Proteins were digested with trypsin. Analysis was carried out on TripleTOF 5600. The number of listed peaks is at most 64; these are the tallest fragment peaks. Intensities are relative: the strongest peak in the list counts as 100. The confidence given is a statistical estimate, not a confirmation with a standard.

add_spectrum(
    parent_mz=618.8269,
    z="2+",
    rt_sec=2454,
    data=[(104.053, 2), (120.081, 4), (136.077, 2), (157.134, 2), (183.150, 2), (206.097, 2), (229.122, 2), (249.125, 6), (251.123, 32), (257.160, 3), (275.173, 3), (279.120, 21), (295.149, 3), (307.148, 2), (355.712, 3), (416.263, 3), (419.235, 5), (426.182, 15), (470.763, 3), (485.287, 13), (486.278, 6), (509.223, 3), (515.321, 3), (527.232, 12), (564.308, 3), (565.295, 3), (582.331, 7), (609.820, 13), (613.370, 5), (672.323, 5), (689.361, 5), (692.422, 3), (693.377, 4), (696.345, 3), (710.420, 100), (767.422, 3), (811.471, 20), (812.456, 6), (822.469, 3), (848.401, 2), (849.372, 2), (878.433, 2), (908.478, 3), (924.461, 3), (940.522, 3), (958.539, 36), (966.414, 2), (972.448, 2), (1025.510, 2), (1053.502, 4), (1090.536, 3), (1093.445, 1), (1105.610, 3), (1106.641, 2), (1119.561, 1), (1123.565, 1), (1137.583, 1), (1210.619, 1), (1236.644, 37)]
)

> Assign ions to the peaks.
y2 +QK at 275.173 | y5 +PQL at 613.370 | y6 +P at 710.420 | y6²⁺ at 355.712 | y7 +T at 811.471 | y8 +F at 958.539 | y9 +F at 1105.610 | b2 +MF at 279.120 | b3 +F at 426.182 | b4 +T at 527.232 | b9 at 1090.536 | y2-H2O at 257.160 | y8-H2O at 940.522 | y8-H2O²⁺ at 470.763 | b4-H2O at 509.223 | a2 at 251.123 | p-H2O²⁺ at 609.820 | p at 1236.644 | int(FT) at 249.125 | int(FF) at 295.149 | int(PPQLQ) at 564.308 | Imm-M at 104.053 | Imm-F at 120.081

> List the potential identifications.
MFFTPPQLQK
Estimated confidence: 99%
Next best: -

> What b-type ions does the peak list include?
b2, b3, b4 and b9.

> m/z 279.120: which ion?
m/z 279.120, ion b2, the first 2 residues (MF), charge 1+.

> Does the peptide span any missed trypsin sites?
Zero.